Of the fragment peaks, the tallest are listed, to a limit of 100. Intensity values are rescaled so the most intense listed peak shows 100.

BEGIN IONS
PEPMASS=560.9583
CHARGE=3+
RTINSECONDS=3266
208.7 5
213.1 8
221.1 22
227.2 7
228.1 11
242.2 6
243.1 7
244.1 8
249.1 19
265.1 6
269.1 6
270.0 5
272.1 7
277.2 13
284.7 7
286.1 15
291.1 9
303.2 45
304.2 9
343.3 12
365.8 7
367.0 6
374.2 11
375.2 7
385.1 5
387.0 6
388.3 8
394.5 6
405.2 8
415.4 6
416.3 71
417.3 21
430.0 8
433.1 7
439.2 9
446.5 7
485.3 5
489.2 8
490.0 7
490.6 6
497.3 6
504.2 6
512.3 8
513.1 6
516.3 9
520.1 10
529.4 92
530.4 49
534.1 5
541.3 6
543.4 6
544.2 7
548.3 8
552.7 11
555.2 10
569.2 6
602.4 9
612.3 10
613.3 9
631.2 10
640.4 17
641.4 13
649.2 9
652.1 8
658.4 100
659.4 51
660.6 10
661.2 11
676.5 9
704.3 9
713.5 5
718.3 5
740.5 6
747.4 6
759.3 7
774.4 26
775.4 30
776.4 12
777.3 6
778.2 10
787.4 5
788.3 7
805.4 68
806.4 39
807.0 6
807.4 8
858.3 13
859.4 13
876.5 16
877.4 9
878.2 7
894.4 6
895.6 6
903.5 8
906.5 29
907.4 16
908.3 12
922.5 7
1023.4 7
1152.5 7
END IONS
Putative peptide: VKDPDGYTFELIQR [0.99]
Mods: none | Precursor mass error: +0.7 ppm | Bond coverage: 11 of 13 | Residues the ladder does not order: V1-K2, Q13-R14
Explained peaks: 303.2 (y2), 416.3 (y3), 208.7 (y3++), 529.4 (y4), 658.4 (y5), 805.4 (y6), 906.5 (y7), 228.1 (b2), 343.3 (b3), 221.1 (b4++), 555.2 (b5), 612.3 (b6), 775.4 (b7), 388.3 (b7++), 876.5 (b8), 1023.4 (b9), 1152.5 (b10), 640.4 (y5-H2O), 859.4 (b8-NH3), 512.3 (b9++ or y4-NH3), 417.3 (y3 isotope), 659.4 (y5 isotope), 776.4 (b7 isotope), 806.4 (y6 isotope), 877.4 (b8 isotope), 907.4 (y7 isotope)

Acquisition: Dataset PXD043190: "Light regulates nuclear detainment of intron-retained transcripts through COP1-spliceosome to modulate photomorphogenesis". Source species: Arabidopsis thaliana. Sample conditions: genotype: DCS6 overexpression (YFP tag); treatment: immunoprecipitation bait DCS6 (YFP tag). Digestion: trypsin. Spectra from Orbitrap Fusion, fragmentation method HCD. Fragment m/z values are accurate only to about 0.5.